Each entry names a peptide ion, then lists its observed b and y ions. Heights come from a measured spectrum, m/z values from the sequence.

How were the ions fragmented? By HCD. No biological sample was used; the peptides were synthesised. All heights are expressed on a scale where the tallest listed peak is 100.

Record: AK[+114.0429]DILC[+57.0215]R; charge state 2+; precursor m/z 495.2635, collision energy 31
(175.119, 12)(y1) (314.182, 5)(b2) (335.150, 13)(y2) (429.209, 6)(b3) (448.234, 19)(y3)
(459.745, 11)(y6²⁺) (542.293, 2)(b4) (561.318, 25)(y4) (676.345, 100)(y5) (815.408, 2)(b6)
(918.483, 2)(y6)

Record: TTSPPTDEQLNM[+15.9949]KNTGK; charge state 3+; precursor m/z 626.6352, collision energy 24
(203.103, 31)(b2) (290.135, 2)(b3) (419.225, 1)(y4) (589.795, 1)(y10²⁺) (697.833, 3)(y12²⁺)
(746.359, 43)(y13²⁺) (794.885, 81)(y14²⁺) (808.398, 1)(y7) (838.401, 100)(y15²⁺) (888.925, 3)(y16²⁺)

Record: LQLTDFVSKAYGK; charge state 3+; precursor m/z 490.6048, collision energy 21
(242.150, 24)(b2) (355.234, 2)(b3) (450.253, 4)(y8²⁺) (507.766, 3)(y9²⁺) (558.290, 17)(y10²⁺)
(614.832, 100)(y11²⁺) (653.362, 3)(y6) (678.862, 12)(y12²⁺)

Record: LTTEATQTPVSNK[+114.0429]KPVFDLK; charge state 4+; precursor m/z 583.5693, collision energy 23
(215.139, 13)(b2) (260.197, 8)(y2) (445.229, 2)(b4) (495.952, 30)(y12³⁺) (516.266, 3)(b5)
(529.635, 4)(y13³⁺) (572.321, 1)(y14³⁺) (617.314, 3)(b6) (645.364, 9)(y10²⁺) (672.697, 2)(y17³⁺)
(691.360, 2)(b18³⁺) (694.898, 6)(y11²⁺) (706.379, 11)(y18³⁺) (718.413, 5)(y6) (740.062, 3)(y19³⁺)
(743.425, 100)(y12²⁺) (745.373, 9)(b7) (793.949, 20)(y13²⁺) (846.420, 3)(b8) (857.978, 4)(y14²⁺)
(908.502, 3)(y15²⁺) (944.020, 6)(y16²⁺)

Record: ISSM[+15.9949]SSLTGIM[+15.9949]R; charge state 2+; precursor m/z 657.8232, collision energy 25
(175.119, 9)(y1) (201.123, 20)(b2) (288.155, 6)(b3) (322.154, 24)(y2) (435.191, 12)(b4)
(435.238, 4)(y3) (492.260, 64)(y4) (514.249, 24)(y9²⁺) (522.223, 10)(b5) (557.765, 83)(y10²⁺)
(593.308, 84)(y5) (601.281, 39)(y11²⁺) (609.255, 7)(b6) (706.392, 45)(y6) (722.339, 8)(b7)
(793.424, 56)(y7) (823.387, 5)(b8) (880.456, 100)(y8) (993.492, 4)(b10) (1027.491, 18)(y9)
(1114.523, 32)(y10) (1201.555, 31)(y11)

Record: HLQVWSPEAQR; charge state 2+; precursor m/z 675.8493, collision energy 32
(175.119, 13)(y1) (251.150, 95)(b2) (303.178, 1)(y2) (344.175, 4)(y6²⁺) (374.215, 11)(y3)
(379.209, 20)(b3) (478.277, 18)(b4) (489.246, 3)(b8²⁺) (600.310, 21)(y5) (664.357, 5)(b5)
(687.342, 29)(y6) (751.389, 4)(b6) (873.421, 61)(y7) (972.490, 48)(y8) (1100.548, 100)(y9)
(1213.632, 28)(y10)

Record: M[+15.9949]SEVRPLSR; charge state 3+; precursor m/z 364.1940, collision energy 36
(175.119, 43)(y1) (236.648, 14)(y4²⁺) (262.151, 28)(y2) (314.698, 23)(y5²⁺) (364.232, 100)(y6²⁺)
(375.235, 16)(y3) (428.754, 16)(y7²⁺) (472.288, 94)(y4)